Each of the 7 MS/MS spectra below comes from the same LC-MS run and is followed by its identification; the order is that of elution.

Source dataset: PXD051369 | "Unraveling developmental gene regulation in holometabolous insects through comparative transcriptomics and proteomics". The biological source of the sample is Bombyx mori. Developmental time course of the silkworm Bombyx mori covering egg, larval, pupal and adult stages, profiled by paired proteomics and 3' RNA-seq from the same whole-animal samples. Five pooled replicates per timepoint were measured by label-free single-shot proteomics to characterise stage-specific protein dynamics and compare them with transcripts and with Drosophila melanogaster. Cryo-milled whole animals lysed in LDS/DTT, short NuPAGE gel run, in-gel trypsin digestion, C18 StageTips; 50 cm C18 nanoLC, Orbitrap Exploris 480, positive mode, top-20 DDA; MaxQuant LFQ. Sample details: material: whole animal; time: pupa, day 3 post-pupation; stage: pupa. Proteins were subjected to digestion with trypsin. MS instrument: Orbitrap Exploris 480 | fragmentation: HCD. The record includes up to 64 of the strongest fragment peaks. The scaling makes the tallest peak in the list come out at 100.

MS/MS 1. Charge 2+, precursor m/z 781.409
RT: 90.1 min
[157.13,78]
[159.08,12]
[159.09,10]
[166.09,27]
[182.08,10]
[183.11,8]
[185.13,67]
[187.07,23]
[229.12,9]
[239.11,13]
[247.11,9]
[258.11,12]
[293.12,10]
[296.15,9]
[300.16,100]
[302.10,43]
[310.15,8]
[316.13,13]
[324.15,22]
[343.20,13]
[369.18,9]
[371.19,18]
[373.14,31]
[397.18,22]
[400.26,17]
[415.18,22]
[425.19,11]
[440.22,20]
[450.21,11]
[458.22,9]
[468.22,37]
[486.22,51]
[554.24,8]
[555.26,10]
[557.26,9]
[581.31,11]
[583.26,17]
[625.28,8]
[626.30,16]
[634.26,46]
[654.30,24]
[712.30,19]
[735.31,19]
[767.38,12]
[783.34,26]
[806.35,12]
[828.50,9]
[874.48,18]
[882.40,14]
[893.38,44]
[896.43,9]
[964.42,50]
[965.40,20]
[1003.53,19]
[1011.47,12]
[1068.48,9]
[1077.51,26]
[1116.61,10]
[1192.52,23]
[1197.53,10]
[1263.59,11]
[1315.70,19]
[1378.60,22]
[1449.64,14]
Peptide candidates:
1. VM(ox)AGALEGEIFVGPR	probable, 90%
Formula: C69H112N18O21S
Matched intensity: 6%
Precursor neutral mass: 1560.803 Da
Stretches of unproven order: V1-M2, A3-A5, G8-R15
Ion assignments:
[157.13,78] ?
[159.08,12] ?
[159.09,10] ?
[166.09,27] ?
[182.08,10] ?
[183.11,8] b2-CH4SO
[185.13,67] ?
[187.07,23] ?
[229.12,9] ?
[239.11,13] ?
[247.11,9] b2
[258.11,12] ?
[293.12,10] ?
[296.15,9] ?
[300.16,100] ?
[302.10,43] ?
[310.15,8] ?
[316.13,13] ?
[324.15,22] ?
[343.20,13] ?
[369.18,9] ?
[371.19,18] ?
[373.14,31] ?
[397.18,22] ?
[400.26,17] ?
[415.18,22] ?
[425.19,11] ?
[440.22,20] ?
[450.21,11] ?
[458.22,9] ?
[468.22,37] ?
[486.22,51] ?
[554.24,8] ?
[555.26,10] ?
[557.26,9] ?
[581.31,11] ?
[583.26,17] ?
[625.28,8] ?
[626.30,16] ?
[634.26,46] ?
[654.30,24] ?
[712.30,19] ?
[735.31,19] ?
[767.38,12] ?
[783.34,26] ?
[806.35,12] ?
[828.50,9] ?
[874.48,18] y8
[882.40,14] ?
[893.38,44] ?
[896.43,9] ?
[964.42,50] ?
[965.40,20] ?
[1003.53,19] y9
[1011.47,12] ?
[1068.48,9] ?
[1077.51,26] ?
[1116.61,10] y10
[1192.52,23] ?
[1197.53,10] ?
[1263.59,11] ?
[1315.70,19] y13
[1378.60,22] ?
[1449.64,14] ?
Likely also present: LADADLASATHWEY (2+), giving y1 182.08, b2 185.13, b3 300.16, b4 371.19, b5 486.22, y4 634.26, y5 735.31, y6 806.35, y7 893.38, y8 964.42, y9 1077.51, y10 1192.52, y12 1378.60, y13 1449.64

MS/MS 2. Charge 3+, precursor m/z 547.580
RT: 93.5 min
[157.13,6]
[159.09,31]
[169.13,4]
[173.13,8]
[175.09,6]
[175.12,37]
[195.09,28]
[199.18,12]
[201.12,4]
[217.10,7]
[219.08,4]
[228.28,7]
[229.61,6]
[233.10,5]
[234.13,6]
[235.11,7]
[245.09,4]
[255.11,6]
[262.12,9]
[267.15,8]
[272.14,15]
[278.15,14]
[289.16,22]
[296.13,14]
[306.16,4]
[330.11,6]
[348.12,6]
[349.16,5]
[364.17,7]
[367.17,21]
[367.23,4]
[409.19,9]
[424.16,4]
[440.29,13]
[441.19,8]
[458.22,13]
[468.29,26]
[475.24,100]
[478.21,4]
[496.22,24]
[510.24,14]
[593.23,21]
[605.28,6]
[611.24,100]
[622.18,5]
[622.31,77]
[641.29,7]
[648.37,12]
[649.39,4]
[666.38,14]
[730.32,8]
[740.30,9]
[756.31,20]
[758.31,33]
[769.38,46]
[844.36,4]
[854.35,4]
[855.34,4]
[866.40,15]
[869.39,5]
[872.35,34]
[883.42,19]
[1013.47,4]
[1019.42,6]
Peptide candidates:
1. HGTAEDFNFFWNR	secure, 99%
Formula: C76H97N21O21
Matched intensity: 73%
Precursor neutral mass: 1639.718 Da
Stretches of unproven order: H1-G2
Ion assignments:
[157.13,6] ?
[159.09,31] W immonium
[169.13,4] ?
[173.13,8] ?
[175.09,6] b4-H2O(2+)
[175.12,37] y1
[195.09,28] b2
[199.18,12] ?
[201.12,4] ?
[217.10,7] ?
[219.08,4] ?
[228.28,7] ?
[229.61,6] y3-NH3(2+)
[233.10,5] ?
[234.13,6] FN-CO internal
[235.11,7] ?
[245.09,4] ?
[255.11,6] ?
[262.12,9] FN internal
[267.15,8] ?
[272.14,15] y2-NH3
[278.15,14] ?
[289.16,22] y2
[296.13,14] b3
[306.16,4] ?
[330.11,6] ?
[348.12,6] ?
[349.16,5] b4-H2O
[364.17,7] ?
[367.17,21] b4
[367.23,4] ?
[409.19,9] ?
[424.16,4] ?
[440.29,13] ?
[441.19,8] ?
[458.22,13] y3-NH3
[468.29,26] ?
[475.24,100] y3
[478.21,4] b5-H2O
[496.22,24] b5
[510.24,14] ?
[593.23,21] b6-H2O
[605.28,6] y4-NH3
[611.24,100] b6
[622.18,5] ?
[622.31,77] y4
[641.29,7] ?
[648.37,12] ?
[649.39,4] ?
[666.38,14] ?
[730.32,8] a7
[740.30,9] b7-H2O
[756.31,20] ?
[758.31,33] b7
[769.38,46] y5
[844.36,4] a8
[854.35,4] b8-H2O
[855.34,4] b8-NH3
[866.40,15] y6-NH3
[869.39,5] ?
[872.35,34] b8
[883.42,19] y6
[1013.47,4] y7-NH3
[1019.42,6] b9

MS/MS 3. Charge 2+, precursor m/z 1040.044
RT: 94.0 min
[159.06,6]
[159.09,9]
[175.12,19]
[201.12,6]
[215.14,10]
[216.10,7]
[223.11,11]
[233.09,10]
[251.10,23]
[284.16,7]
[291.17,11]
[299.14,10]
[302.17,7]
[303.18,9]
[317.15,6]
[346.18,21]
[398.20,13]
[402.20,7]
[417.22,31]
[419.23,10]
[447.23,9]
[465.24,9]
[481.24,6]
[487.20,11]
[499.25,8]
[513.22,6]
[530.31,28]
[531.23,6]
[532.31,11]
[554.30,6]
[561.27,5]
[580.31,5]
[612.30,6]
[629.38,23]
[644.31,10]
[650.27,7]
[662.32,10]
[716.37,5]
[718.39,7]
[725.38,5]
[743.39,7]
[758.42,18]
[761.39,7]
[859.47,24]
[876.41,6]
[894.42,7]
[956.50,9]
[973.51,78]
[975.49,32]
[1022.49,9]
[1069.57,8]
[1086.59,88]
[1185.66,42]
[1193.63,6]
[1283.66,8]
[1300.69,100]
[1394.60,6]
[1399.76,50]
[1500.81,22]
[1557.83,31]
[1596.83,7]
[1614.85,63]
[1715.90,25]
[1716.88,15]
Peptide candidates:
1. YSLTGGTVDVINTEVINQR	secure, 99%
Formula: C89H147N25O32
Matched intensity: 77%
Precursor neutral mass: 2078.073 Da
Stretches of unproven order: Y1-S2
Ion assignments:
[159.06,6] ?
[159.09,9] ?
[175.12,19] y1
[201.12,6] SL internal
[215.14,10] LT internal
[216.10,7] NT internal
[223.11,11] a2
[233.09,10] b2-H2O
[251.10,23] b2
[284.16,7] SLT-H2O internal
[291.17,11] ?
[299.14,10] ?
[302.17,7] SLT internal
[303.18,9] y2
[317.15,6] TGGT internal
[346.18,21] b3-H2O
[398.20,13] ?
[402.20,7] ?
[417.22,31] y3
[419.23,10] ?
[447.23,9] b4-H2O
[465.24,9] b4
[481.24,6] ?
[487.20,11] ?
[499.25,8] ?
[513.22,6] ?
[530.31,28] y4
[531.23,6] ?
[532.31,11] ?
[554.30,6] ?
[561.27,5] b6-H2O
[580.31,5] ?
[612.30,6] ?
[629.38,23] y5
[644.31,10] ?
[650.27,7] ?
[662.32,10] b7-H2O
[716.37,5] ?
[718.39,7] ?
[725.38,5] ?
[743.39,7] ?
[758.42,18] y6
[761.39,7] b8-H2O
[859.47,24] y7
[876.41,6] b9-H2O
[894.42,7] b9
[956.50,9] ?
[973.51,78] y8
[975.49,32] ?
[1022.49,9] ?
[1069.57,8] y9-NH3
[1086.59,88] y9
[1185.66,42] y10
[1193.63,6] ?
[1283.66,8] y11-NH3
[1300.69,100] y11
[1394.60,6] ?
[1399.76,50] y12
[1500.81,22] y13
[1557.83,31] y14
[1596.83,7] y15-H2O
[1614.85,63] y15
[1715.90,25] y16
[1716.88,15] ?

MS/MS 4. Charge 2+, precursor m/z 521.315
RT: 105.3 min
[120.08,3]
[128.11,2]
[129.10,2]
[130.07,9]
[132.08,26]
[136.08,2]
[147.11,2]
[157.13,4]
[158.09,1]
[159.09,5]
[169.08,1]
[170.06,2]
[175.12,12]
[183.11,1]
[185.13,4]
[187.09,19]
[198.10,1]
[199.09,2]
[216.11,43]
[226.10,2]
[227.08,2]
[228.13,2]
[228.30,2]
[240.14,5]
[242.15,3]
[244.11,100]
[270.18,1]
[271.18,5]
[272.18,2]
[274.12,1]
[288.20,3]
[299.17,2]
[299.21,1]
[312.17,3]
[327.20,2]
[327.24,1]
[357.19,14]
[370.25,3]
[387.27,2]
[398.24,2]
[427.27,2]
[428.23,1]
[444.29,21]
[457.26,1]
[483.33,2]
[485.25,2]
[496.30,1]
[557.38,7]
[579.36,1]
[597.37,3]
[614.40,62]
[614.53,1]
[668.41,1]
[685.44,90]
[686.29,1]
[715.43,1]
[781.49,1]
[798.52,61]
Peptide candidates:
1. GWLAGLGVLR	secure, 99%
Formula: C49H80N14O11
Matched intensity: 82%
Precursor neutral mass: 1040.615 Da
Stretches of unproven order: G1-W2
Ion assignments:
[120.08,3] ?
[128.11,2] ?
[129.10,2] ?
[130.07,9] ?
[132.08,26] ?
[136.08,2] ?
[147.11,2] ?
[157.13,4] LA-CO internal
[158.09,1] y1-NH3
[159.09,5] W immonium
[169.08,1] ?
[170.06,2] ?
[175.12,12] y1
[183.11,1] ?
[185.13,4] LA internal
[187.09,19] ?
[198.10,1] ?
[199.09,2] ?
[216.11,43] a2
[226.10,2] b2-H2O
[227.08,2] ?
[228.13,2] GLG internal
[228.30,2] ?
[240.14,5] ?
[242.15,3] LAG internal
[244.11,100] b2
[270.18,1] LGV internal
[271.18,5] y2-NH3
[272.18,2] ?
[274.12,1] ?
[288.20,3] y2
[299.17,2] AGLG internal
[299.21,1] ?
[312.17,3] ?
[327.20,2] ?
[327.24,1] ?
[357.19,14] b3
[370.25,3] y3-NH3
[387.27,2] y3
[398.24,2] ?
[427.27,2] y4-NH3
[428.23,1] b4
[444.29,21] y4
[457.26,1] a5
[483.33,2] ?
[485.25,2] b5
[496.30,1] ?
[557.38,7] y5
[579.36,1] ?
[597.37,3] y6-NH3
[614.40,62] y6
[614.53,1] ?
[668.41,1] y7-NH3
[685.44,90] y7
[686.29,1] ?
[715.43,1] ?
[781.49,1] y8-NH3
[798.52,61] y8

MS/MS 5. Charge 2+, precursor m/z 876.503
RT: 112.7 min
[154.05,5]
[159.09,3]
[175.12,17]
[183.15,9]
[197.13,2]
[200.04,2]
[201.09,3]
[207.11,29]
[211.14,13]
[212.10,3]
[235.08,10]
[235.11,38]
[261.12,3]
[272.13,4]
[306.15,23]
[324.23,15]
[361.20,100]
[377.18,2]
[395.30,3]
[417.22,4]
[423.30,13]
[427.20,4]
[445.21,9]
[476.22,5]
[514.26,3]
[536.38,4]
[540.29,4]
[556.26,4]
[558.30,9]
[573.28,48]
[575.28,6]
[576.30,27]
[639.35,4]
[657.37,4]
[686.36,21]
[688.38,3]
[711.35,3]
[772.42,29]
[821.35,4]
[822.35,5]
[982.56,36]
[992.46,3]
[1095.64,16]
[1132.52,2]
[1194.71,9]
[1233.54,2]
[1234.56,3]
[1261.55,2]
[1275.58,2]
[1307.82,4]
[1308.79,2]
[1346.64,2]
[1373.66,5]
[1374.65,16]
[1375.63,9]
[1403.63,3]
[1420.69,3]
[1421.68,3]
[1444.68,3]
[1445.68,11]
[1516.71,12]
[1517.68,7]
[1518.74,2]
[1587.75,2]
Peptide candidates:
1. SM(ox)PLLVLPIPVPASSSK	probable, 90%
Formula: C80H138N18O23S
Matched intensity: 30%
Precursor neutral mass: 1750.991 Da
Stretches of unproven order: S1-M2, P3-L4, P8-I9, P10-V11, P12-K17
Ion assignments:
[154.05,5] ?
[159.09,3] ?
[175.12,17] ?
[183.15,9] ?
[197.13,2] ?
[200.04,2] ?
[201.09,3] ?
[207.11,29] ?
[211.14,13] ?
[212.10,3] ?
[235.08,10] b2
[235.11,38] ?
[261.12,3] ?
[272.13,4] ?
[306.15,23] ?
[324.23,15] PLL internal
[361.20,100] ?
[377.18,2] ?
[395.30,3] ?
[417.22,4] a4
[423.30,13] PLLV internal
[427.20,4] b4-H2O
[445.21,9] b4
[476.22,5] ?
[514.26,3] ?
[536.38,4] PLLVL internal
[540.29,4] b5-H2O
[556.26,4] ?
[558.30,9] b5
[573.28,48] ?
[575.28,6] ?
[576.30,27] y6
[639.35,4] b6-H2O
[657.37,4] b6
[686.36,21] ?
[688.38,3] ?
[711.35,3] ?
[772.42,29] y8
[821.35,4] ?
[822.35,5] ?
[982.56,36] y10
[992.46,3] ?
[1095.64,16] y11
[1132.52,2] ?
[1194.71,9] y12
[1233.54,2] ?
[1234.56,3] ?
[1261.55,2] ?
[1275.58,2] ?
[1307.82,4] ?
[1308.79,2] ?
[1346.64,2] ?
[1373.66,5] ?
[1374.65,16] ?
[1375.63,9] ?
[1403.63,3] ?
[1420.69,3] ?
[1421.68,3] ?
[1444.68,3] ?
[1445.68,11] ?
[1516.71,12] ?
[1517.68,7] ?
[1518.74,2] ?
[1587.75,2] ?

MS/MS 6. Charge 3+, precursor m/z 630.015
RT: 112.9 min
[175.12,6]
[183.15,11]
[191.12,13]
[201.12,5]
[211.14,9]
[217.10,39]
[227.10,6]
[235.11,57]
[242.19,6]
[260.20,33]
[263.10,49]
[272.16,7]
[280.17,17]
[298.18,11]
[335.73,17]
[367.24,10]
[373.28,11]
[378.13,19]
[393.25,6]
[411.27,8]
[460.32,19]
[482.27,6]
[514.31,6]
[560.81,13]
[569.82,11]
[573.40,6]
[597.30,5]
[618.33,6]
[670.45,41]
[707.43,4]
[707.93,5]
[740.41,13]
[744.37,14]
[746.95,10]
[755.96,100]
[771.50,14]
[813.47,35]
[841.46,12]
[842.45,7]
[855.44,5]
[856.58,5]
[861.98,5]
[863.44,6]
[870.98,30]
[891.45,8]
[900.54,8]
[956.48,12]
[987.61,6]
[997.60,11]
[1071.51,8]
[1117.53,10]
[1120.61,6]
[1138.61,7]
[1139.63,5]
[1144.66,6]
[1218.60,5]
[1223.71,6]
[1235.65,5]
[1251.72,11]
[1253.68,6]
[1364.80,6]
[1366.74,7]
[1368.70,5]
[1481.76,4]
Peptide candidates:
1. FDDPLRFPETPLSLLK	secure, 99%
Formula: C89H138N20O25
Matched intensity: 70%
Precursor neutral mass: 1887.023 Da
Stretches of unproven order: L5-R6, L15-K16
Ion assignments:
[175.12,6] ?
[183.15,11] PL-CO internal
[191.12,13] ?
[201.12,5] LS internal
[211.14,9] PL internal
[217.10,39] ?
[227.10,6] PE internal
[235.11,57] a2
[242.19,6] y2-H2O
[260.20,33] y2
[263.10,49] b2
[272.16,7] ?
[280.17,17] PLS-H2O internal
[298.18,11] PLS internal
[335.73,17] y6(2+)
[367.24,10] PLR internal
[373.28,11] y3
[378.13,19] b3
[393.25,6] ?
[411.27,8] ?
[460.32,19] y4
[482.27,6] DPLR internal
[514.31,6] PLRF internal
[560.81,13] ?
[569.82,11] ?
[573.40,6] y5
[597.30,5] ?
[618.33,6] ?
[670.45,41] y6
[707.43,4] y12(2+)
[707.93,5] y12(2+) M+1
[740.41,13] PLRFPE internal
[744.37,14] b6
[746.95,10] y13-H2O(2+)
[755.96,100] y13(2+)
[771.50,14] y7
[813.47,35] y14(2+)
[841.46,12] ?
[842.45,7] ?
[855.44,5] ?
[856.58,5] ?
[861.98,5] y15-H2O(2+)
[863.44,6] ?
[870.98,30] y15(2+)
[891.45,8] ?
[900.54,8] y8
[956.48,12] ?
[987.61,6] ?
[997.60,11] y9
[1071.51,8] ?
[1117.53,10] b9
[1120.61,6] ?
[1138.61,7] ?
[1139.63,5] ?
[1144.66,6] y10
[1218.60,5] ?
[1223.71,6] ?
[1235.65,5] ?
[1251.72,11] ?
[1253.68,6] ?
[1364.80,6] ?
[1366.74,7] ?
[1368.70,5] ?
[1481.76,4] ?

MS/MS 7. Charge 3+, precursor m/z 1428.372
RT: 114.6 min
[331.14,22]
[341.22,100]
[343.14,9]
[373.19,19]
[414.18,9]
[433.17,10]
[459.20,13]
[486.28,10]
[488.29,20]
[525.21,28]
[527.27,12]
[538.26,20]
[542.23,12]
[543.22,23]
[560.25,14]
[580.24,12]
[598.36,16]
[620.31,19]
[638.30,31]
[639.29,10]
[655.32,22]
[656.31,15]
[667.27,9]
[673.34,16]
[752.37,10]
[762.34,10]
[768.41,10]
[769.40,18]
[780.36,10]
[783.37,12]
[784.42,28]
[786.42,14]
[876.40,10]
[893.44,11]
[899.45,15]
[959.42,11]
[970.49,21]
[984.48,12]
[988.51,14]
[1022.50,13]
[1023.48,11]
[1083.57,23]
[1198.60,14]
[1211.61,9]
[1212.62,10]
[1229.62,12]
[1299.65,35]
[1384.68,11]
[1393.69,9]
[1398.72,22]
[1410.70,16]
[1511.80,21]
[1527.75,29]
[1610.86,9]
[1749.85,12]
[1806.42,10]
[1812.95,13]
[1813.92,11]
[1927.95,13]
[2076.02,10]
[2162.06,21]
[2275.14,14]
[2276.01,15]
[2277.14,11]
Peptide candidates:
1. QAMQTILSELNPGDYFSILSFDSDVLVTDIADADKEPPK	secure, 99%
Formula: C190H296N44O66S
Matched intensity: 63%
Precursor neutral mass: 4282.094 Da
Stretches of unproven order: Q1-M3, S8-N11, P12-I18, S20-F21, S23-D24, A33-D34, K35-E36, P37-K39
Ion assignments:
[331.14,22] b3
[341.22,100] y3
[343.14,9] ?
[373.19,19] ?
[414.18,9] ?
[433.17,10] PGDY internal
[459.20,13] b4
[486.28,10] ?
[488.29,20] ?
[525.21,28] ?
[527.27,12] ?
[538.26,20] ?
[542.23,12] b5-H2O
[543.22,23] b5-NH3
[560.25,14] b5
[580.24,12] PGDYF internal
[598.36,16] y5
[620.31,19] ?
[638.30,31] ?
[639.29,10] ?
[655.32,22] b6-H2O
[656.31,15] b6-NH3
[667.27,9] PGDYFS internal
[673.34,16] b6
[752.37,10] ?
[762.34,10] ?
[768.41,10] b7-H2O
[769.40,18] b7-NH3
[780.36,10] ?
[783.37,12] ?
[784.42,28] y7
[786.42,14] b7
[876.40,10] ?
[893.44,11] ?
[899.45,15] y8
[959.42,11] ?
[970.49,21] y9
[984.48,12] b9-H2O
[988.51,14] ?
[1022.50,13] ?
[1023.48,11] ?
[1083.57,23] y10
[1198.60,14] y11
[1211.61,9] b11-H2O
[1212.62,10] b11-H2O M+1
[1229.62,12] b11
[1299.65,35] y12
[1384.68,11] y25-NH3(2+)
[1393.69,9] ?
[1398.72,22] y13
[1410.70,16] ?
[1511.80,21] y14
[1527.75,29] y28(2+)
[1610.86,9] y15
[1749.85,12] ?
[1806.42,10] ?
[1812.95,13] y17
[1813.92,11] ?
[1927.95,13] y18
[2076.02,10] ?
[2162.06,21] y20
[2275.14,14] y21
[2276.01,15] ?
[2277.14,11] ?